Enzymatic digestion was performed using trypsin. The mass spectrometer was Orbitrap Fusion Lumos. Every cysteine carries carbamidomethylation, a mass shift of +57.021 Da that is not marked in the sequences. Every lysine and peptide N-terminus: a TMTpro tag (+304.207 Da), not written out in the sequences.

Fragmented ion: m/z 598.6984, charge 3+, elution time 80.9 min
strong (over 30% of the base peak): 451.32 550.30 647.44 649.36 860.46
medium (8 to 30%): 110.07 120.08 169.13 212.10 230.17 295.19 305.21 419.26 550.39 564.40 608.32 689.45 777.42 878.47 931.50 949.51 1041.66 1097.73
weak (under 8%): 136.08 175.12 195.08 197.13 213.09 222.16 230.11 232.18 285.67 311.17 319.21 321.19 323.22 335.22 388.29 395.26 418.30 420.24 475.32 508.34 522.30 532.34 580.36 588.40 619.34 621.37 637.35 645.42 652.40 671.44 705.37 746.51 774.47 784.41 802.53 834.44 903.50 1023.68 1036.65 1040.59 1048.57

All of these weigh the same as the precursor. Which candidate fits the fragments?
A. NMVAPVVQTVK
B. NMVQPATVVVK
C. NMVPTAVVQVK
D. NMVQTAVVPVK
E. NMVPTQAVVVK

D. Matched b and y ions per candidate: 5 for A, 6 for B, 5 for C, 11 for D and 5 for E.

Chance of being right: 0.99
Fragment annotation: VP-CO internal 169.13, VP internal 197.13, QT-H2O internal 212.10, QT internal 230.11, intact tag 305.21, b1 419.26, y1 451.32, a2 522.30, b2 550.30, y2 550.39, a3 621.37, y3 647.44, b3 649.36, y4 746.51, b4 777.42, b5-H2O 860.46, b5 878.47, b6-H2O 931.50, b6 949.51, b7 1048.57